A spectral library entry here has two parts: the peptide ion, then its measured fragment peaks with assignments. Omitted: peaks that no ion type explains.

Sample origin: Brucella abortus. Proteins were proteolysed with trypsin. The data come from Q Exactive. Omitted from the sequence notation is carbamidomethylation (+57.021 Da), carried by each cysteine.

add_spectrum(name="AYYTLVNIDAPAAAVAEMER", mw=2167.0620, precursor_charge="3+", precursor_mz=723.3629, mzs=[136.076, 141.102, 169.098, 175.120, 200.140, 207.113, 214.119, 228.134, 235.109, 240.134, 311.172, 327.204, 343.162, 398.170, 414.200, 435.203, 499.223, 522.762, 564.245, 584.306, 594.293, 612.305, 635.283, 711.373, 734.351, 805.390, 825.412, 876.427, 947.466, 1044.517, 1115.559, 1124.561, 1125.559, 1230.570], intensities=[53, 13, 27, 18, 10, 39, 10, 9, 24, 19, 19, 9, 14, 8, 8, 23, 12, 15, 31, 8, 21, 15, 100, 11, 63, 61, 8, 48, 34, 93, 17, 6, 8, 20], annotation=["imm. Y", "internal-AP-CO", "internal-AP", "y1", "internal-NI-CO", "a2", "internal-VN", "internal-NI", "b2", "internal-APA", "internal-APAA", "internal-LVN", "internal-NID", "b3", "internal-NIDA", "y3", "b4", "y10++", "y4", "a5", "b5-H2O", "b5", "y5", "b6", "y6", "y7", "b7", "y8", "y9", "y10", "y11", "b10", "b10 M+1", "y12"])
ID confidence: 99%

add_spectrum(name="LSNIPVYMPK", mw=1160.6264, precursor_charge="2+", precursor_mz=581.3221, mzs=[129.103, 130.087, 136.076, 147.113, 169.134, 173.129, 183.113, 197.129, 200.140, 201.126, 202.083, 226.155, 228.135, 244.166, 297.156, 315.167, 360.193, 367.699, 375.208, 400.258, 410.245, 428.248, 491.233, 538.271, 637.334, 734.391, 847.474, 961.524, 1048.554], intensities=[7, 6, 2, 12, 11, 15, 14, 20, 39, 19, 10, 6, 4, 49, 20, 44, 67, 6, 15, 15, 3, 3, 22, 14, 2, 100, 7, 11, 13], annotation=["y1-H2O", "y1-NH3", "imm. Y", "y1", "internal-PV-CO", "a2", "b2-H2O", "internal-PV", "internal-NI-CO", "b2", "internal-SN", "y2-H2O", "internal-NI", "y2", "b3-H2O", "b3", "internal-PVY", "y6++", "y3", "a4", "b4-H2O", "b4", "internal-PVYM", "y4", "y5", "y6", "y7", "y8", "y9"])
ID confidence: 99%

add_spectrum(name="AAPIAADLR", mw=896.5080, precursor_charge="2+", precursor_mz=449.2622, mzs=[143.082, 169.098, 175.120, 183.150, 211.143, 240.135, 258.111, 271.176, 282.181, 288.204, 378.225, 403.233, 468.248, 474.267, 545.306, 658.389, 755.444], intensities=[5, 1, 13, 77, 26, 2, 1, 5, 8, 82, 16, 3, 10, 10, 100, 39, 23], annotation=["b2", "internal-AP", "y1", "internal-PI-CO", "internal-PI", "b3", "internal-AAD", "y2-NH3", "internal-API", "y2", "y7++", "y3", "internal-PIAAD", "y4", "y5", "y6", "y7"])
ID confidence: 99%

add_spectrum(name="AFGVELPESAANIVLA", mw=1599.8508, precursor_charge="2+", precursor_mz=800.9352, mzs=[120.082, 185.165, 191.118, 203.140, 213.160, 219.112, 227.103, 228.135, 276.136, 327.203, 347.207, 375.203, 456.211, 504.248, 589.335, 617.332, 741.423, 930.464, 983.484, 1001.494, 1072.534, 1169.562, 1186.580, 1299.665], intensities=[9, 24, 24, 73, 33, 27, 8, 7, 31, 8, 34, 21, 18, 32, 16, 62, 9, 13, 7, 33, 38, 16, 100, 29], annotation=["imm. F", "internal-IV-CO", "a2", "y2", "internal-IV", "b2", "internal-PE", "internal-NI", "b3", "internal-NIV", "a4", "b4", "internal-PESAA", "b5", "a6", "b6", "y8-NH3", "b9", "b10-H2O", "b10", "b11", "b12-NH3", "b12", "b13"])
ID confidence: 99%

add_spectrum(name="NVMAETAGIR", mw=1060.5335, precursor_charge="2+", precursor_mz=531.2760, mzs=[175.119, 186.124, 201.087, 214.119, 416.261, 517.312, 628.350, 646.355, 717.390, 830.428, 848.431, 947.507], intensities=[9, 82, 3, 24, 5, 16, 21, 17, 50, 2, 100, 14], annotation=["y1", "a2", "internal-AE", "b2", "y4", "y5", "y6-H2O", "y6", "y7", "y8-H2O", "y8", "y9"])
ID confidence: 99%